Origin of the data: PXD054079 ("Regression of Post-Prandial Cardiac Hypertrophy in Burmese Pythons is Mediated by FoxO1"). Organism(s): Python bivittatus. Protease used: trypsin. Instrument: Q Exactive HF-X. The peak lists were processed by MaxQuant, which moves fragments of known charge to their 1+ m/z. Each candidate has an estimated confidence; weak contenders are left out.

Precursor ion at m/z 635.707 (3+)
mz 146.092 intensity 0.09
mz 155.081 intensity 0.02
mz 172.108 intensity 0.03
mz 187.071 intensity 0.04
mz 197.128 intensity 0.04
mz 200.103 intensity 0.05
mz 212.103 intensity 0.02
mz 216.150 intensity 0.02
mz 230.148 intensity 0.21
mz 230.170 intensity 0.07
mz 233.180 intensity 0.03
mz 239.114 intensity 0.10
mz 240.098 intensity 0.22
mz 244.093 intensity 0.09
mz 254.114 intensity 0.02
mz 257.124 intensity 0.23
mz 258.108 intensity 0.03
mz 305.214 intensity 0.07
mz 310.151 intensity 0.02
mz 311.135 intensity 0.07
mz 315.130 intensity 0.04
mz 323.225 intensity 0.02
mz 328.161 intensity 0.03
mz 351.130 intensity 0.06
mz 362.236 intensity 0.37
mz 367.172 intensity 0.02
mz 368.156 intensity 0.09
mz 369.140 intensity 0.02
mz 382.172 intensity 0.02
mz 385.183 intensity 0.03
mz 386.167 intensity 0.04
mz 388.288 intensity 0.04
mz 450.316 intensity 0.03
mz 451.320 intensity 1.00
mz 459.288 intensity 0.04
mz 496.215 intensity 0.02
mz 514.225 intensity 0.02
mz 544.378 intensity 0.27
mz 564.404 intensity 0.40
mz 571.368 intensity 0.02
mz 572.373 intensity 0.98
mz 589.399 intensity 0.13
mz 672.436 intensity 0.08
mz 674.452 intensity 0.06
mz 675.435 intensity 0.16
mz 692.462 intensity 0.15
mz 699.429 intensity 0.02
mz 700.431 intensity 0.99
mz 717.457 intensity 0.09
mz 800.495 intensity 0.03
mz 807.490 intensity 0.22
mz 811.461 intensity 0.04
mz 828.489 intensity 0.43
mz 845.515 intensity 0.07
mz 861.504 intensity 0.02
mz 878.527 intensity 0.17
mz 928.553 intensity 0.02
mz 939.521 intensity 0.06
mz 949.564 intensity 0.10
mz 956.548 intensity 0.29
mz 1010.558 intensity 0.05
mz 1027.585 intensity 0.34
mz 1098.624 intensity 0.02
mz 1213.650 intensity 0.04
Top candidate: (+304.21)-GPLQQQAADQIK(+304.21)
Confidence: 99%
Molecular formula: C71[13C]14H143N19[15N]4O25
Bonds covered: 11 of 11
Protein match: succinate--CoA ligase (GDP-forming) (SUCLG2, A0A9F2W941)
Measured neutral mass: 1904.099 Da
What each peak is: 451.320 (y1 +K(+304.21)); 564.404 (y2 +I); 692.462 (y3 +Q); 807.490 (y4 +D); 878.527 (y5 +A); 949.564 (y6 +A); 362.236 (b1 +(+304.21)-G); 459.288 (b2 +P); 572.373 (b3 +L); 700.431 (b4 +Q); 828.489 (b5 +Q); 956.548 (b6 +Q); 1027.585 (b7 +A); 1098.624 (b8 +A); 1213.650 (b9 +D); 674.452 (y3-18); 675.435 (y3-17); 861.504 (y5-17); 811.461 (b5-17); 939.521 (b6-17); 1010.558 (b7-17); 544.378 (a3); 672.436 (a4); 800.495 (a5); 928.553 (a6); 172.108 (internal QA-28); 187.071 (internal AD); 200.103 (internal QA); 244.093 (internal DQ); 257.124 (internal QQ); 258.108 (internal AAD); 315.130 (internal ADQ); 328.161 (internal QQA); 385.183 (internal QQQ); 386.167 (internal QAAD); 305.214 (tag ion)